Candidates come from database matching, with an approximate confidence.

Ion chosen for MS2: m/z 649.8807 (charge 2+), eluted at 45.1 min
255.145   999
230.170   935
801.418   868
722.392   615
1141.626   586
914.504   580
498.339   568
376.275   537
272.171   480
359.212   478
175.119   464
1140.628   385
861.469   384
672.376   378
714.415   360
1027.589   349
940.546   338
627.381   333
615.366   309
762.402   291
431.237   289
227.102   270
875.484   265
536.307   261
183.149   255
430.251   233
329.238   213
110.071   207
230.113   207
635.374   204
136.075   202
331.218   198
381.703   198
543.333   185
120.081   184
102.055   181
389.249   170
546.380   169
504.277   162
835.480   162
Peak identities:
* 175.119 = y1+ +R
* 272.171 = y2+ +P
* 498.339 = y4+ +LL
* 627.381 = y5+ +E
* 940.546 = y8+ +ALE
* 359.212 = b1+ +(+229.16)-E
* 430.251 = b2+ +A
* 543.333 = b3+ +L
* 672.376 = b4+ +E
* 801.418 = b5+ +E
* 914.504 = b6+ +L
* 1027.589 = b7+ +L
* 255.145 = y2-NH3+
* 331.218 = a1+
* 102.055 = immonium E
* 230.170 = tag ion
Top hit: (+229.16)-EALEELLPR - very strong
Modifications: a TMT 6/10/11-plex tag on the N-terminus
Monoisotopic mass: 1297.7445 Da
Error: +1.8 ppm
Share of listed intensity explained: 52%
Neutral mass: 1297.747 Da
Probable second peptide in the scan: (+229.16)-TVNAM(+15.99)LPLPEVC(+57.02)K(+229.16) (3+, m/z 649.37): y1+ 376.275, y2+ 536.307, b4+ 615.366, y3+ 635.374, b5+ 762.402, y5+ 861.469, b6+ 875.484

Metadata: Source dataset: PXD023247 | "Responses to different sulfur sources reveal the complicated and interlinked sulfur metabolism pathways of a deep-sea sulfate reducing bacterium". Organism: Oceanidesulfovibrio marinus. Conditions of this sample: run type: fraction series; strain: CS1; material: cells. The protein sample was treated with trypsin for digestion. The instrument was Q Exactive Plus, and the fragmentation method was HCD.